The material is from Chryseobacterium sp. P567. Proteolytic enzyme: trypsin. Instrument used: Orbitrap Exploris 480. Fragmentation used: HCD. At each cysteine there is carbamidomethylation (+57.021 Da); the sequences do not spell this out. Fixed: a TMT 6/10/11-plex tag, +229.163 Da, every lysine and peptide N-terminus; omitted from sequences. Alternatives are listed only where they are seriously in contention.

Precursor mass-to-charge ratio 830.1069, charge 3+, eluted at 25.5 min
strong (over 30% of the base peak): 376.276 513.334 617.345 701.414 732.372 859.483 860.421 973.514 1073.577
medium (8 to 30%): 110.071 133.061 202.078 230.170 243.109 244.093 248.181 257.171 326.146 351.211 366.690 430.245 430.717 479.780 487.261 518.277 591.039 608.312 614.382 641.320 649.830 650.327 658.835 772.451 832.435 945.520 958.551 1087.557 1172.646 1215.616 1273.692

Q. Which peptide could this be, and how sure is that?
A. SNSVDQINQTVDVSASTHK - 99%

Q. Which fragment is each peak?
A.
y1 376.28
y2 513.33
y2²⁺ 257.17
y3 614.38
y4 701.41
y4²⁺ 351.21
y5 772.45
y6 859.48
y6²⁺ 430.25
y7 958.55
y7²⁺ 479.78
y8 1073.58
y9 1172.65
y10 1273.69
b3 518.28
b4 617.35
b5 732.37
b7 973.51
b8 1087.56
b9 1215.62
a7 945.52
int. NQ 243.11
int. DQ 244.09
int. STH 326.15
immonium H 110.07
tag ion 230.17

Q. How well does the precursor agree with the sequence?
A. The calculated m/z is 830.1063, so the error is +0.7 ppm.

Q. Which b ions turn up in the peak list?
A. b3, b4, b5, b7, b8 and b9.